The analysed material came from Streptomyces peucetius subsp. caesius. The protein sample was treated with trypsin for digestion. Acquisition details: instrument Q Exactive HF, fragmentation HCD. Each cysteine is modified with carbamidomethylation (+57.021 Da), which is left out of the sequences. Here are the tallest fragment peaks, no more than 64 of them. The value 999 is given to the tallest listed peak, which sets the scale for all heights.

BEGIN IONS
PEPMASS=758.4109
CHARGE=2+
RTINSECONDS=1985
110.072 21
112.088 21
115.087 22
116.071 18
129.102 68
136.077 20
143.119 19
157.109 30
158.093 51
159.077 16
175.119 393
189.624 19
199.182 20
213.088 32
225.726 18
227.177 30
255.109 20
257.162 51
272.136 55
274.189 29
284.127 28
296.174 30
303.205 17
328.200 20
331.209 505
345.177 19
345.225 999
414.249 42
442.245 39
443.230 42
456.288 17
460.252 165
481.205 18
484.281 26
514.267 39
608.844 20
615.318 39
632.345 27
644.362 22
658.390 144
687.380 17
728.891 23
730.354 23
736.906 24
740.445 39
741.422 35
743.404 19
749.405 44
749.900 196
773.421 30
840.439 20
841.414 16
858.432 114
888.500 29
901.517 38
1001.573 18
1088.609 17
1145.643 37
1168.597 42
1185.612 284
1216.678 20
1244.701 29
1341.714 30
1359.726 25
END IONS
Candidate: RDITEKDVLDGVR
Estimated confidence: 99%
Modified residues: none
Chemical formula: C63H110N20O23
Mass error: +1.3 ppm
Cleavages seen: 8 of 12
Taxon: Streptomyces peucetius
Measured neutral mass: 1514.807 Da
Ion assignments:
ion	m/z
imm. R-NH3	112.088
y1-H2O	157.109
y1-NH3	158.093
y1	175.119
b2-NH3	255.109
y2-NH3	257.162
b2	272.136
y2	274.189
y3	331.209
b5	615.318
y6	658.390
b6	743.404
p-H2O(2+)	749.405
p-NH3(2+)	749.900
y7	773.421
b7-NH3	841.414
b7	858.432
y8	901.517
b10-NH3	1168.597
b10	1185.612
y11	1244.701
b12	1341.714
y12	1359.726